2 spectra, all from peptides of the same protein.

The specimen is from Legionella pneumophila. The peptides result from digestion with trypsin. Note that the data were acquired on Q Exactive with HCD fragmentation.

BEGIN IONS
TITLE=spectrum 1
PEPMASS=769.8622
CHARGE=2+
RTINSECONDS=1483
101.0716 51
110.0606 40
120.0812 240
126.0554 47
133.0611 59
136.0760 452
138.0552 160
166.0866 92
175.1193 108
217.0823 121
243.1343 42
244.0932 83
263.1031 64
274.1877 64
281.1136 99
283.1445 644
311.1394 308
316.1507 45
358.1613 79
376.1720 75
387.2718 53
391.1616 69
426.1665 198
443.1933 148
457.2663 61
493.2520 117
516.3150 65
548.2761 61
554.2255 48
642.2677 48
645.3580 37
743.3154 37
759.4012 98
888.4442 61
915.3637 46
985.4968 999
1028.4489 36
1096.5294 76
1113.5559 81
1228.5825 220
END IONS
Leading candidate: YFDQPENEEIVR (0.99)
Ion assignments: 101.0716: Q immonium, 120.0812: F immonium, 136.0760: Y immonium, 175.1193: y1, 243.1343: int. EI, 244.0932: int. DQ, 263.1031: int. FD, 274.1877: y2, 283.1445: a2, 311.1394: b2, 387.2718: y3, 391.1616: int. FDQ, 426.1665: b3, 493.2520: y8²⁺, 516.3150: y4, 548.2761: y9-H2O²⁺, 554.2255: b4, 645.3580: y5, 759.4012: y6, 888.4442: y7, 985.4968: y8, 1096.5294: y9-NH3, 1113.5559: y9, 1228.5825: y10

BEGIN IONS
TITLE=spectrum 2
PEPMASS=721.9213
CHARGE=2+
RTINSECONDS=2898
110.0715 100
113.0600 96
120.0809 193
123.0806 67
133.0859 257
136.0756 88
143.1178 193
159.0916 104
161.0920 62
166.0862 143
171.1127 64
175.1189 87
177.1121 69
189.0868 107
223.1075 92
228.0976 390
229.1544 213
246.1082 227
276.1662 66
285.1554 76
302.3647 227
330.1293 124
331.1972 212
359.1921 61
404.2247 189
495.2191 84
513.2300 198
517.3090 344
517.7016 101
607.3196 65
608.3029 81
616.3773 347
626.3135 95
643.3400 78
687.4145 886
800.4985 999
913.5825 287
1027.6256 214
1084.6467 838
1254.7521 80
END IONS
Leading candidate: STGIGNLLAVIQTR (0.99)
Ion assignments: 143.1178: int. GI-CO, 161.0920: a2, 171.1127: int. GI, 175.1189: y1, 189.0868: b2, 228.0976: b3-H2O, 246.1082: b3, 276.1662: y2, 285.1554: int. IGN, 331.1972: a4, 359.1921: b4, 404.2247: y3, 513.2300: b6-NH3, 517.3090: y4, 616.3773: y5, 626.3135: b7-NH3, 643.3400: b7, 687.4145: y6, 800.4985: y7, 913.5825: y8, 1027.6256: y9, 1084.6467: y10, 1254.7521: y12

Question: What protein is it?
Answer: NADH-quinone oxidoreductase subunit N (nuoN, A0AAN5T016).

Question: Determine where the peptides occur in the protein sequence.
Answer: STGIGNLLAVIQTR (294-307), YFDQPENEEIVR (443-454).

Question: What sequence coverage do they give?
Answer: 26 of 490 amino acid residues (5%).